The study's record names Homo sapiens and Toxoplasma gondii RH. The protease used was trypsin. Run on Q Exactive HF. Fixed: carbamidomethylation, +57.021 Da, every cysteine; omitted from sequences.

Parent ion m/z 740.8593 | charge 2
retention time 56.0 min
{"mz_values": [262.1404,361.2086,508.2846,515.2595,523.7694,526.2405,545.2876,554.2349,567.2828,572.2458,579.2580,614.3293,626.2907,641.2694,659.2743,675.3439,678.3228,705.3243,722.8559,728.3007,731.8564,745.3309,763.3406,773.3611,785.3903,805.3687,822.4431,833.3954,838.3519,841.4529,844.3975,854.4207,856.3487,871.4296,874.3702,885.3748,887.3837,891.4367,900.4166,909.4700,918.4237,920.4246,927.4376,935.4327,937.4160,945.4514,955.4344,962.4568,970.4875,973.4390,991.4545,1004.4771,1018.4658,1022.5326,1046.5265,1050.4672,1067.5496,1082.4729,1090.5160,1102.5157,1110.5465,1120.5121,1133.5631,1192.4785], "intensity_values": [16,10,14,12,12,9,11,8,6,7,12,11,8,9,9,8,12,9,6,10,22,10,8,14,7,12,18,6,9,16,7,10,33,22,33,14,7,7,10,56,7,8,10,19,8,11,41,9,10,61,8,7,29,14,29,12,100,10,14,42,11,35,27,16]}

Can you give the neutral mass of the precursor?
In daltons, 1479.704, from (m/z − 1.00728) × 2.

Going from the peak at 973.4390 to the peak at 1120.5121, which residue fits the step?
The gap amounts to 147.0731; the matching residue is phenylalanine (F) at residue mass 147.0684.

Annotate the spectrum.
y2+ 262.1404; y3+ 361.2086; y4+ 508.2846; y7+ 822.4431; y8+ 909.4700; y9+ 1046.5265; y9++ 523.7694; y10+ 1133.5631; y10++ 567.2828; b5+ 572.2458; b6+ 659.2743; b8+ 874.3702; b9+ 973.4390; b10+ 1120.5121; y9-NH3++ 515.2595; b5-H2O+ 554.2349; b6-H2O+ 641.2694; b7-H2O+ 728.3007; b8-H2O+ 856.3487; b9-H2O+ 955.4344; p-H2O++ 731.8564

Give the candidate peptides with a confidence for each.
EAFSHSSQVFVDK (prob. 0.99)

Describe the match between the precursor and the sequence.
m/z (calc) = 740.8570; error = +3.1 ppm.

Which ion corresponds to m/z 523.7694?
The ion observed at m/z 523.7694 is y9++. It represents the last 9 residues (HSSQVFVDK), charge 2+.